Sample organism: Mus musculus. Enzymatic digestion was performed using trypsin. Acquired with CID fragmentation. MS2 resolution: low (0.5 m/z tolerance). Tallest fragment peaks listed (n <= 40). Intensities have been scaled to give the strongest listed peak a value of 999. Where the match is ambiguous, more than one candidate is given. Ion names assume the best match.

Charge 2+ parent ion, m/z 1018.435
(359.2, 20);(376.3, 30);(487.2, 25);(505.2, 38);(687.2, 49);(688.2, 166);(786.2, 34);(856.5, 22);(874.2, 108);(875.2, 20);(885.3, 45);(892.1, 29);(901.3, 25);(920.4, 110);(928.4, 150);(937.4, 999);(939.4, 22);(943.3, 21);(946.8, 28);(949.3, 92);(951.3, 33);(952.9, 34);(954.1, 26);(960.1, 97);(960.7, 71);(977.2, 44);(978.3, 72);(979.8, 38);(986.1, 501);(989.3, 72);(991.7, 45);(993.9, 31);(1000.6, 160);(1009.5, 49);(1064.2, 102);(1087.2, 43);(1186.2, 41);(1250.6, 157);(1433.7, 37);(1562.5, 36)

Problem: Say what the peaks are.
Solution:
- y1, 376.3
- y2, 505.2
- y4, 786.2
- y5, 901.3
- y7, 1087.2
- b4, 687.2
- b6, 949.3
- b7, 1064.2
- b9, 1250.6
- y4-H3PO4, 688.2
- y6-H3PO4, 874.2
- y7-H3PO4, 989.3
- b11-H3PO4, 1433.7
- b12-H3PO4, 1562.5
- prec-H2O²⁺, 1009.5
- y6-H3PO4 isotope, 875.2

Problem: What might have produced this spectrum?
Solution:
1) [TMT6plex]-EQAEM[Oxidation]DDADNS[Phospho]EK[TMT6plex]: almost certain, 99%

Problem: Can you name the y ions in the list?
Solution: y1, y2, y4, y5 and y7.

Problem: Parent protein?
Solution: Serine/threonine-protein kinase PRP4 homolog (Prp4k, Q61136), residues 11 to 23 (other genes whose proteins hold it: 1).

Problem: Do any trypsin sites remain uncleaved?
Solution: None.